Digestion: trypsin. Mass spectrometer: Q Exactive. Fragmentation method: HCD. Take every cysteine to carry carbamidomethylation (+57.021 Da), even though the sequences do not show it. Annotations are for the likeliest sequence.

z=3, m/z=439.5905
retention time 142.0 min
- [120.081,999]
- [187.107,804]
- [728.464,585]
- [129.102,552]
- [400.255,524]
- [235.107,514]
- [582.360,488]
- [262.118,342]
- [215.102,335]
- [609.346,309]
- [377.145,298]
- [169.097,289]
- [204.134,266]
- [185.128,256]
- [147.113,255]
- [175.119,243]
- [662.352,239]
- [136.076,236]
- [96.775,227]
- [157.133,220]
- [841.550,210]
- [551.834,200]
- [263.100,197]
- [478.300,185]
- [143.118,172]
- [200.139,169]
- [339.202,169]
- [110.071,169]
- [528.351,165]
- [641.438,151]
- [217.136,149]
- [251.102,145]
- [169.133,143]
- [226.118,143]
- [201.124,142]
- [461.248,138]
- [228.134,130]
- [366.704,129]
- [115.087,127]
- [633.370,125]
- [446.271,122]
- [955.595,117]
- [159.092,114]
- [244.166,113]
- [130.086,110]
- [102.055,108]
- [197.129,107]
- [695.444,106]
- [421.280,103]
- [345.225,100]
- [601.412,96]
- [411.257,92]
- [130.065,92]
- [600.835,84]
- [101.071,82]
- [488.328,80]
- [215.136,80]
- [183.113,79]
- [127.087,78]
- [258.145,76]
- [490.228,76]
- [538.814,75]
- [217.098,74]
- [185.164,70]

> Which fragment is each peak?
imm(F) at 120.081 | y(1)-H2O at 129.102 | y(1)-NH3 at 130.086 | y(1) at 147.113 | internal PV-CO at 169.133 | internal LS-H2O at 183.113 | a(2) at 187.107 | internal PV at 197.129 | internal NL-CO at 200.139 | internal LS at 201.124 | y(2) at 204.134 | b(2) at 215.102 | internal NL at 228.134 | internal DF-CO at 235.107 | internal FN at 262.118 | internal DF at 263.100 | internal DFN at 377.145 | y(4) at 400.255 | y(8)++ at 421.280 | y(9)++ at 478.300 | internal DFNL at 490.228 | y(5) at 528.351 | y(10)++ at 551.834 | y(11)-NH3++ at 600.835 | y(11)++ at 609.346 | y(6) at 641.438 | y(7) at 728.464 | y(8) at 841.550 | y(9) at 955.595

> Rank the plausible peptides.
1. VDFNLSIKPVGK (prob. 0.99)

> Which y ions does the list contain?
y1, y2, y4, y5, y6, y7, y8, y9, y10 and y11.

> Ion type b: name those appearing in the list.
b2.

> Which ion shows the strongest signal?
The ion observed at m/z 120.081 is imm(F). It represents the immonium ion of phenylalanine.